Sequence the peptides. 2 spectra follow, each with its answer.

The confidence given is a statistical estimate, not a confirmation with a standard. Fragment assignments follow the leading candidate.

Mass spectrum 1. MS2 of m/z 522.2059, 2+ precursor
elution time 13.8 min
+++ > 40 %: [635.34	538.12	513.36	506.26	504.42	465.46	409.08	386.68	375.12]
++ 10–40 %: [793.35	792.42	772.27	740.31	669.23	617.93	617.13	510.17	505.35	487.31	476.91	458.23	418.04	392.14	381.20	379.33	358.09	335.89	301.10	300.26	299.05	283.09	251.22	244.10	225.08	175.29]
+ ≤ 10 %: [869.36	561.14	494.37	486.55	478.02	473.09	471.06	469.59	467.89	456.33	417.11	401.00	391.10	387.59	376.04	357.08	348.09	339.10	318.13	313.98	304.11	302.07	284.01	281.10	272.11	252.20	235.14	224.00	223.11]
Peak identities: 175.29 (y1); 304.11 (y2); 375.12 (y3); 506.26 (y4); 635.34 (y5); 318.13 (y5++); 772.27 (y6); 386.68 (y6++); 272.11 (b2); 409.08 (b3); 538.12 (b4); 669.23 (b5); 740.31 (b6); 869.36 (b7); 357.08 (y3-H2O); 391.10 (b3-H2O); 392.14 (b3-NH3); 244.10 (a2); 381.20 (a3); 513.36 (prec-H2O++); 376.04 (y3 isotope)
First choice: [Gln->pyro-Glu]-QC[Carbamidomethyl]HEMAER (99%)
PTMs: cyclisation to pyroglutamate on the N-terminus and carbamidomethylation on C2
Elemental formula: C40H62N14O15S2
Monoisotopic mass: 1042.3960 Da
Precursor error: +1.1 ppm
Taxon: Mus musculus

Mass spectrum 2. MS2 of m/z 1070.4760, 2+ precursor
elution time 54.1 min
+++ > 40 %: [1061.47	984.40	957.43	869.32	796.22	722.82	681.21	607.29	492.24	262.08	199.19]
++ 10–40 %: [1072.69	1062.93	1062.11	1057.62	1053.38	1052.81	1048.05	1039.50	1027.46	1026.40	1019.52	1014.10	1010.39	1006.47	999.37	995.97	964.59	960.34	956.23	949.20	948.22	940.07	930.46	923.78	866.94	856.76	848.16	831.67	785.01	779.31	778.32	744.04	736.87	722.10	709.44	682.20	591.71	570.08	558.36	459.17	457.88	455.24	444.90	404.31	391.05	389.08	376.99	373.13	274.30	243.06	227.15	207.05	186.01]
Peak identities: 262.08 (y2); 391.05 (y3); 492.24 (y4); 607.29 (y5); 869.32 (y7); 984.40 (y8); 785.01 (y13++); 856.76 (y15++); 957.43 (y17++); 1014.10 (y18++); 227.15 (b2); 709.44 (b7); 1057.62 (b10); 940.07 (b17++); 373.13 (y3-H2O); 778.32 (b8-H2O); 779.31 (b8-NH3); 1039.50 (b10-H2O); 199.19 (a2); 1061.47 (prec-H2O++)
First choice: IISNSGHSFNVDFDDTEDK (99%)
PTMs: none
Elemental formula: C91H134N24O36
Monoisotopic mass: 2138.9393 Da
Precursor error: -0.8 ppm
Taxon: Mus musculus

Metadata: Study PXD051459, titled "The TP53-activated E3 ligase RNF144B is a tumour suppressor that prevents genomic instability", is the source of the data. The sample material stems from Mus musculus. Recorded for this sample: material: oncogene-expressing (E1A, HRas G12V) mouse embryonic fibroblasts; genotype: control shRNA (Renilla); medium: DMEM with 10% FBS. The peptides come from proteins digested with trypsin. The peptide ions were fragmented by HCD; the mass spectrometer was Orbitrap Eclipse. Low-resolution MS/MS; allow 0.5 m/z on fragment masses.